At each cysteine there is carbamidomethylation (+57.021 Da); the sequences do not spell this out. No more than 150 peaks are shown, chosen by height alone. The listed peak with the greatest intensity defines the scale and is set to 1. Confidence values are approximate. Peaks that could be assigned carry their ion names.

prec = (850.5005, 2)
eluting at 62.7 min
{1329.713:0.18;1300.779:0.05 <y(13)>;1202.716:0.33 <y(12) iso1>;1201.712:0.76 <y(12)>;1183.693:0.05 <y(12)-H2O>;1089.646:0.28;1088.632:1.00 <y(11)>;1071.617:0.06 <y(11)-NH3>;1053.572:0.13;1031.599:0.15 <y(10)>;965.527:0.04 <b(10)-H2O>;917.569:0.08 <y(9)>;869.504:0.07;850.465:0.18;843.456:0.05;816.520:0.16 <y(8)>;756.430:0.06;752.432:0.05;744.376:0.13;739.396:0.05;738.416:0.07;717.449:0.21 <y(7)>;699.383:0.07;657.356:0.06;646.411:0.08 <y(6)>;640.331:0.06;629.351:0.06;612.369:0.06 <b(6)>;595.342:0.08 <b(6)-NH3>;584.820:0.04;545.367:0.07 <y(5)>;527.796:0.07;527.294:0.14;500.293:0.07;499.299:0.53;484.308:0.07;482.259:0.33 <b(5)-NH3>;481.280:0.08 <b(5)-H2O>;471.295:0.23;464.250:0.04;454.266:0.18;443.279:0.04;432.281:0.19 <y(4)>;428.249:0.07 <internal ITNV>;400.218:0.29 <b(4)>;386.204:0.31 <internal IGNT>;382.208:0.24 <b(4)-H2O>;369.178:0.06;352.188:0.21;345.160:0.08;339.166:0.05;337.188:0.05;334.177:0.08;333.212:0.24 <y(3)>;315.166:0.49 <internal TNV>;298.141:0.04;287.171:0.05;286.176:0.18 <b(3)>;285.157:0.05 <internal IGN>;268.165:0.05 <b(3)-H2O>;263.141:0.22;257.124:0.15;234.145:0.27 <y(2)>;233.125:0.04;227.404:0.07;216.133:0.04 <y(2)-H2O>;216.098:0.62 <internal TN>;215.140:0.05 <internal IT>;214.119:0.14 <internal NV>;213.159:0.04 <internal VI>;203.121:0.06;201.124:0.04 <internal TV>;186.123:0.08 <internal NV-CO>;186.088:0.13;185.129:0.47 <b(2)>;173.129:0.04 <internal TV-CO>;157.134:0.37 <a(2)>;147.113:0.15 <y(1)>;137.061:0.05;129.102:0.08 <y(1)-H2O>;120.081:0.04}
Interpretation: AITNVIGNTVATLVVSK
Probability: 0.99
Calculated mass: 1698.9880 Da | Explained intensity: 65% | Bonds covered: 15 of 16 | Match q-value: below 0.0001 | Measured neutral mass: 1698.986 Da | Order not shown by the fragments: A1-I2

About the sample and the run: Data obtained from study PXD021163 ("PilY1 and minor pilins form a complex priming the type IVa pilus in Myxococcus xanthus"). This sample is of Myxococcus xanthus DK 1622 origin. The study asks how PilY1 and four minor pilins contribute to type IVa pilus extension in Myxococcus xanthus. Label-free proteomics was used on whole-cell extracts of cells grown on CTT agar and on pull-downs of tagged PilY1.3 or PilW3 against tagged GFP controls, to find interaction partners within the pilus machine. Sample details: strain: DK1622 derivative. Digestion of the proteins employed trypsin. Source instrument: Q Exactive.